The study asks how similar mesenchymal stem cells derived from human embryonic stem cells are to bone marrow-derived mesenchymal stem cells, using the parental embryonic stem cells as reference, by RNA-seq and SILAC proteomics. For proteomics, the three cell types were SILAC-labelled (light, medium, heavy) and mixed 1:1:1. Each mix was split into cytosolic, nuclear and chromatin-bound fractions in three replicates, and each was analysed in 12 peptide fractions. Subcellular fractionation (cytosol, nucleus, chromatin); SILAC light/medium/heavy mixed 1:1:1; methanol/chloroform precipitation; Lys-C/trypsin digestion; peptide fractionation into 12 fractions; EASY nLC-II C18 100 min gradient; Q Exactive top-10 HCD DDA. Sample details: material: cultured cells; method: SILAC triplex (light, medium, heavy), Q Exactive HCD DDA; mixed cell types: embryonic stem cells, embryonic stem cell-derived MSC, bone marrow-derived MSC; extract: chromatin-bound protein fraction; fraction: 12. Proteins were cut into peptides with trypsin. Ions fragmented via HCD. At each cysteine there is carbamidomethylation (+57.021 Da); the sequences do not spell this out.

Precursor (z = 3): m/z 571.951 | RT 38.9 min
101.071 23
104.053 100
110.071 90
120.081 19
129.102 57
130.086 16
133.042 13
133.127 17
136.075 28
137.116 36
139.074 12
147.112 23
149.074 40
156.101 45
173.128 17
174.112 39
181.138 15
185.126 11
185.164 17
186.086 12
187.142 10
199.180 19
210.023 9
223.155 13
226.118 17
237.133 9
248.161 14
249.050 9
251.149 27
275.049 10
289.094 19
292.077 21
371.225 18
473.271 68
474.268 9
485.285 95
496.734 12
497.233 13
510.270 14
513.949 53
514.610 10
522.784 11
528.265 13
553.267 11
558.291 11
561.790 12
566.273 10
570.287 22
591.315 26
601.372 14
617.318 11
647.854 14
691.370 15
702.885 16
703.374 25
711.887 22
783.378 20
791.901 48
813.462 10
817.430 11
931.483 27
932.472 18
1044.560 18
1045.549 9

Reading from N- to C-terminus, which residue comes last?
Lysine [K].

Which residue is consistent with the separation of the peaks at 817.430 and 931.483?
They sit 114.053 apart, and that matches asparagine (N) (residue mass 114.043).

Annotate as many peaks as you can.
147.112 y1 +K; 248.161 y2 +T; 473.271 y4 +PQ; 601.372 y5 +K; 817.430 y7 +SE; 931.483 y8 +N; 1044.560 y9 +L; 522.784 y9^2; 591.315 y10^2 +H; 647.854 y11^2 +L; 711.887 y12^2 +Q; 791.901 y13^2 +C; 292.077 b2 +MC; 783.378 b6; 129.102 y1-H2O; 130.086 y1-NH3; 702.885 y12-H2O^2; 703.374 y12-NH3^2; 566.273 prec-NH3^3; 101.071 immonium Q; 104.053 immonium M; 110.071 immonium H; 133.042 immonium C(cam)

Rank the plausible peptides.
MCQLHLNSEKPQTK
Est. probability: 0.99

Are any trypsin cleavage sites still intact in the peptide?
There are none.

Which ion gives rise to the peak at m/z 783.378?
The identity of the m/z 783.378 peak is b6: the first 6 residues (MCQLHL), charge 1+.